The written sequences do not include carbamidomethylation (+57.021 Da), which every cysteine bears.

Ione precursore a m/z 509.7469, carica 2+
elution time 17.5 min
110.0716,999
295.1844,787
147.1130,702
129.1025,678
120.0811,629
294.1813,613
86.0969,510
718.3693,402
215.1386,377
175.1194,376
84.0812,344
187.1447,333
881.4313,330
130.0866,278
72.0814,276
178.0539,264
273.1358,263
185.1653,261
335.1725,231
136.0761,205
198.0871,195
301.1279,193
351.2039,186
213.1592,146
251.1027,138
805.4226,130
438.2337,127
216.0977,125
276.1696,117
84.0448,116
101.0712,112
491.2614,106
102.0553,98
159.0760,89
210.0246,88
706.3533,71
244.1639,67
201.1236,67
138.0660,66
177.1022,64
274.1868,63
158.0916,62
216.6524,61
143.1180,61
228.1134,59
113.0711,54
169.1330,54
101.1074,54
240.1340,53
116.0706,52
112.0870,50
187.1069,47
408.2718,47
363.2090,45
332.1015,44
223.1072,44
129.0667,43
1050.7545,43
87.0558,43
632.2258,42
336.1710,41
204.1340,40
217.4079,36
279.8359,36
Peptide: HYGCNIVR [confident]
PTMs: only the fixed ones
Elemental formula: C43H67N15O12S
Calculated mass: 1017.4814 Da
Precursor error: -2.1 ppm
Protein match: tRNA (guanine(27)-N(2))-dimethyltransferase (TRMT1L, Q7Z2T5)
Precursor neutral mass: 1017.479 Da
Matched peaks:
y1	175.1194
y2	274.1868
y6	718.3693
y7	881.4313
b2	301.1279
b5	632.2258
y1-NH3	158.0916
a2	273.1358
internal GCN	332.1015
V immonium	72.0814
L/I immonium	86.0969
N immonium	87.0558
H immonium	110.0716
R-NH3 immonium	112.0870
Y immonium	136.0761

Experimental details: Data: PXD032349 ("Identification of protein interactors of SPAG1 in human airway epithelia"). Sample: Homo sapiens. Proteins were subjected to digestion with trypsin. Instrument: Q Exactive HF, HCD.